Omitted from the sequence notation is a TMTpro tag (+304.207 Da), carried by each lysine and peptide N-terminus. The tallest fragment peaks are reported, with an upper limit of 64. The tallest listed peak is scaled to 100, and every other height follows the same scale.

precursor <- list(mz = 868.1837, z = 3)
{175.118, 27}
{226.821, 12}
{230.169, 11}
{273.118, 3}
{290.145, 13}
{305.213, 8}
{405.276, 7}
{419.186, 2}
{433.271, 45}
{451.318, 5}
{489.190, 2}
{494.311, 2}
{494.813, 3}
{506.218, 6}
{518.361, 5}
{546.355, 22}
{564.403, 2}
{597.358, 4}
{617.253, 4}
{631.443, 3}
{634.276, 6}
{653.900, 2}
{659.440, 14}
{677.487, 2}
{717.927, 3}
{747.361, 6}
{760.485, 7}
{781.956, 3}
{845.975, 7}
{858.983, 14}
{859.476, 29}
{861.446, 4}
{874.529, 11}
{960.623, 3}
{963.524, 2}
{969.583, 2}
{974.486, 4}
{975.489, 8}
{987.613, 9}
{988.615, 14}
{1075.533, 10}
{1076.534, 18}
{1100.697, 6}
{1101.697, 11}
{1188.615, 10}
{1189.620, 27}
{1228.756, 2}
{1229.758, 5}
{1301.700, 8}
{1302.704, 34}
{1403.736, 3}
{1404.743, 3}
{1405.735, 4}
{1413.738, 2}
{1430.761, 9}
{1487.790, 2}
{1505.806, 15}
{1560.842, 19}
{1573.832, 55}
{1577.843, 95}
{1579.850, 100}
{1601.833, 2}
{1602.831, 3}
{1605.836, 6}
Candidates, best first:
- QKAQEIQQAYELIK - probable, 90%
Molecular formula: C99[13C]21H199N23[15N]6O33
Calculated mass: 2601.5312 Da
Mass error: -0.7 ppm
Share of listed intensity explained: 11%
Neutral mass: 2601.529 Da
Peak annotations: 305.21 (tag ion), 405.28 (a1), 433.27 (b1), 451.32 (y1), 564.40 (y2), 597.36 (b5^2), 653.90 (b6^2), 677.49 (y3), 717.93 (b7^2), 781.96 (b8^2), 963.52 (b11^2), 969.58 (y5)
Probably co-isolated: QILTNIIQSEDR, charge 2, m/z 867.49; its peaks: 175.12 (y1), 290.15 (y2), 419.19 (y3), 506.22 (y4), 546.36 (b2), 634.28 (y5), 659.44 (b3), 747.36 (y6), 760.49 (b4), 874.53 (b5), 974.49 (y8), 987.61 (b6), 1075.53 (y9), 1100.70 (b7), 1188.62 (y10), 1228.76 (b8), 1301.70 (y11)

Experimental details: Digested with trypsin. The instrument used was Orbitrap Fusion Lumos.